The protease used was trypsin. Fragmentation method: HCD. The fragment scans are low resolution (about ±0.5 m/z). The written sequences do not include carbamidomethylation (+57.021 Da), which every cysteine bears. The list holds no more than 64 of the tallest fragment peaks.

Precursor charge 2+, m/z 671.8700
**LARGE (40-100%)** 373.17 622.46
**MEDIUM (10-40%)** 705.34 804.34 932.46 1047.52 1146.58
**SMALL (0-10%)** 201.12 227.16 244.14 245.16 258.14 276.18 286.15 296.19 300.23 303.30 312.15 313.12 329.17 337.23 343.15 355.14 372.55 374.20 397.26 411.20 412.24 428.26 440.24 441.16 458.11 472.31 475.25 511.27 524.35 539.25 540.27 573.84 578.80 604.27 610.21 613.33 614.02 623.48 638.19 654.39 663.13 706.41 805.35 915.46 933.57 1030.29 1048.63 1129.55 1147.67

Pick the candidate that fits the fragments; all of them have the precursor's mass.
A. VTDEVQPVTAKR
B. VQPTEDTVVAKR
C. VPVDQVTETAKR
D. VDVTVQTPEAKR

Option C.

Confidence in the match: confident, 99%
Peak annotations:
622.46,y11²⁺
1047.52,y9
705.34,y6
1146.58,y10
804.34,y7
932.46,y8
1048.63,y9+i
539.25,b5
1147.67,y10+i
524.35,y9²⁺
475.25,y4
604.27,y5
706.41,y6+i
411.20,b4
805.35,y7+i
613.33,y11-H2O²⁺
573.84,y10²⁺
915.46,y8-NH3
933.57,y8+i
374.20,y3
296.19,b3
638.19,b6
540.27,b5+i